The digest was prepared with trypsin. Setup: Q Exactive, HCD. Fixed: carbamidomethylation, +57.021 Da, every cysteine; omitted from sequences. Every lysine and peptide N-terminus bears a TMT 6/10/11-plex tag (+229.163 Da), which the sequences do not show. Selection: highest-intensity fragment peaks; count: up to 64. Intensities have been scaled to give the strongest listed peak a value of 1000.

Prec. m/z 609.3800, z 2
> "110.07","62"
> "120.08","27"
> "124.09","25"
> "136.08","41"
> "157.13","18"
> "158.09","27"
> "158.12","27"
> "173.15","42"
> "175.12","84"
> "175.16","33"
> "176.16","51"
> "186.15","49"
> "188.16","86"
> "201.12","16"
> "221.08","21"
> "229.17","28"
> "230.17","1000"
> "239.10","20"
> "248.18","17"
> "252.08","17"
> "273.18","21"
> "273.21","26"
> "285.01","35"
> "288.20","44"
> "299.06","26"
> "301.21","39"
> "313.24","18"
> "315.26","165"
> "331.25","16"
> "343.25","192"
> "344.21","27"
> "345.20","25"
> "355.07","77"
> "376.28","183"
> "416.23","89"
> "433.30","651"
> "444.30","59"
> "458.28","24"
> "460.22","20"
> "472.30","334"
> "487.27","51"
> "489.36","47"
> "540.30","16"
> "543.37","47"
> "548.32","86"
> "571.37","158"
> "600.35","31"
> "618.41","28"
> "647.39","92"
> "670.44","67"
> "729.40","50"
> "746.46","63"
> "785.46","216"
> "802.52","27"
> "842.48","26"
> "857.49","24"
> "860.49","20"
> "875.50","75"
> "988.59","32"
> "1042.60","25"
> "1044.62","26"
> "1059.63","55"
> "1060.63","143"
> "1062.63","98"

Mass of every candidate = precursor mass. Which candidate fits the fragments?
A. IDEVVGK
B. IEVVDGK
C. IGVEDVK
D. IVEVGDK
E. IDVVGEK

B fits best. Match counts for b and y ions: 7 for A, 12 for B, 4 for C, 8 for D and 5 for E.

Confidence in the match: firm
Marked peaks: 230.17 -> whole tag; 315.26 -> a1; 343.25 -> b1; 376.28 -> y1; 433.30 -> y2; 444.30 -> a2; 472.30 -> b2; 543.37 -> a3; 548.32 -> y3; 571.37 -> b3; 647.39 -> y4; 670.44 -> b4; 746.46 -> y5; 785.46 -> b5; 842.48 -> b6; 857.49 -> y6-H2O; 875.50 -> y6